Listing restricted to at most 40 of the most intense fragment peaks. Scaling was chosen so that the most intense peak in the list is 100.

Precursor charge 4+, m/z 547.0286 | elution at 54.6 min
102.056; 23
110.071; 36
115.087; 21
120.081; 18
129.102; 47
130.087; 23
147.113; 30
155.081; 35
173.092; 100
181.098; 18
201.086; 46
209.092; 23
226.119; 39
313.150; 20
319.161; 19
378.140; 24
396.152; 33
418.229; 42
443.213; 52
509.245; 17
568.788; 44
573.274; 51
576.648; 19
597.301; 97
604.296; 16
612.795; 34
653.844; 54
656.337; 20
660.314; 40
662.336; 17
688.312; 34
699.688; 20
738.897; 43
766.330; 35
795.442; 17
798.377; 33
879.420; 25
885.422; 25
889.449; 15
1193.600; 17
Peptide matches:
* AEEEHLGILGPQLH[Carbamidomethyl]ADVGDK 0.90
PTMs: carbamidomethylation on H14; Elemental formula: C94H149N27O33; Calculated monoisotopic mass: 2184.0811 Da; Matched intensity: 68%; Backbone bonds with an ion: 12 of 19; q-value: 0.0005; Source protein: Ceruloplasmin (CP, P00450); Taxon: Homo sapiens
Explained peaks:
m/z 102.06: immonium E
m/z 110.07: immonium H
m/z 129.10: y1-H2O
m/z 130.09: y1-NH3
m/z 147.11: y1
m/z 155.08: internal-GP
m/z 173.09: a2
m/z 201.09: b2
m/z 226.12: internal-PQ
m/z 319.16: y3
m/z 378.14: internal-EEH-H2O
m/z 396.15: internal-EEH
m/z 418.23: y4
m/z 568.79: y10^2
m/z 597.30: y11^2
m/z 604.30: y6
m/z 653.84: y12^2
m/z 662.34: y18^3
m/z 738.90: y14^2
m/z 766.33: b7
m/z 795.44: y15^2
m/z 798.38: y7
m/z 879.42: b8
m/z 1193.60: y11

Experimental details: organism=Homo sapiens. Hyaluronidase treatment, MARS Hu7 depletion, reduction/alkylation, ethanol precipitation, trypsin digestion, 30 kDa filter and C18 cleanup, iRT spike-in; EASY-nLC 1000 nano C18 125 min gradient on Q Exactive HF-X, DIA and DDA. Conditions of this sample: material: synovial fluid; clinical group: knee osteoarthritis. Protease used: trypsin. MS/MS on Q Exactive HF-X, fragmentation by HCD.